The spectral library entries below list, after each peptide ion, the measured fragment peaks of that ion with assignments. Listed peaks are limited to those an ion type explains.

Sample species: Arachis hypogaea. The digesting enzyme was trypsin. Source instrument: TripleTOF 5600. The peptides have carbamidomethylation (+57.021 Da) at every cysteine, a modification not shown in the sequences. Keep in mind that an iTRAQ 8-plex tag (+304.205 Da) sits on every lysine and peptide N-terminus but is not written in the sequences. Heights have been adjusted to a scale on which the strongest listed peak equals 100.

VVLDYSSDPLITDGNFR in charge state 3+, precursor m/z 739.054
136.077 50 immonium Y
158.093 6 y1-NH3
175.119 14 y1
183.151 31 internal PL-CO
185.093 5 internal DP-CO
211.145 22 internal PL
213.088 3 internal DP
217.081 4 internal TD
223.108 4 internal YS-CO
229.118 7 internal LD
251.104 14 internal YS
279.100 4 internal DY
305.159 6 y2-NH3
305.211 14 intact tag
322.188 5 y2
324.229 4 internal PLI
328.187 7 internal VLD
376.286 14 a1
404.281 100 b1
419.200 4 y3-NH3
475.349 7 a2
476.232 4 y4-NH3
493.254 90 y4
503.348 57 b2
608.278 21 y5
616.436 20 b3
709.324 81 y6
731.457 90 b4
822.415 59 y7
894.531 9 b5
935.495 23 y8
1032.550 64 y9
1183.603 26 b8
Conf.: almost certain, 99%

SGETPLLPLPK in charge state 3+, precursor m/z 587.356
274.690 12 y2²⁺
305.215 18 intact tag
392.240 17 b1
431.253 7 b2-H2O
449.266 12 b2
451.319 67 y1
548.367 100 y2
550.308 20 a3
578.308 40 b3
651.357 16 a4
679.367 28 b4
758.410 7 b5-H2O
758.513 29 y4
871.477 8 b6-H2O
889.496 42 b6
1002.559 22 b7
Conf.: almost certain, 99%

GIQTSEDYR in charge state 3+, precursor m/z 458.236
101.072 4 immonium Q
136.077 17 immonium Y
158.093 7 y1-NH3
175.120 16 y1
199.072 2 internal SE-H2O
217.083 3 internal SE
305.210 10 intact tag
321.156 9 y2-NH3
332.109 4 internal SED
338.183 64 y2
362.232 100 b1
436.184 2 y3-NH3
447.323 17 a2
475.316 23 b2
564.249 2 y4-H2O
582.247 6 y4
603.374 5 b3
651.275 1 y5-H2O
669.284 11 y5
770.329 13 y6
881.365 4 y7-NH3
898.386 2 y7
Conf.: almost certain, 99%

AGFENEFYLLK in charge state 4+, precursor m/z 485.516
136.076 100 immonium Y
244.090 30 internal EN
376.245 33 b1
391.161 16 internal FEN
405.279 7 a2
433.263 68 b2
440.179 7 internal EFY
451.311 83 y1
546.388 6 y2-H2O
552.353 21 a3
580.341 33 b3
677.480 16 y3
709.393 25 b4
805.414 6 b5-H2O
823.413 28 b5
840.560 5 y4
952.463 16 b6
1071.540 8 a7
1099.554 18 b7
1116.681 4 y6
1262.604 11 b8
Conf.: almost certain, 99%

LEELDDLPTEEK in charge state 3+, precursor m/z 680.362
305.210 33 intact tag
418.293 38 b1
451.313 100 y1
547.344 16 b2
580.364 26 y2
676.383 25 b3
789.455 14 b4
810.448 20 y4
889.487 21 y5-H2O
907.498 21 y5
1001.507 13 b6-H2O
1019.526 62 b6
1132.584 20 b7
Conf.: almost certain, 99%

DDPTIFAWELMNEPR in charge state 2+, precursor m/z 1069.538
159.089 3 immonium W
175.117 6 y1
272.173 22 y2
420.237 36 b1
498.223 3 y4-NH3
517.251 5 b2-H2O
535.263 100 b2
646.296 3 y5
715.355 3 b4-H2O
733.359 5 b4
759.374 9 y6
846.462 6 b5
888.419 5 y7
993.511 8 b6
1060.536 4 p-H2O²⁺
1061.001 3 p-NH3²⁺
1064.570 3 b7
1074.519 3 y8
1145.526 8 y9
1292.597 9 y10
1379.657 7 b9
1405.719 4 y11
Conf.: almost certain, 99%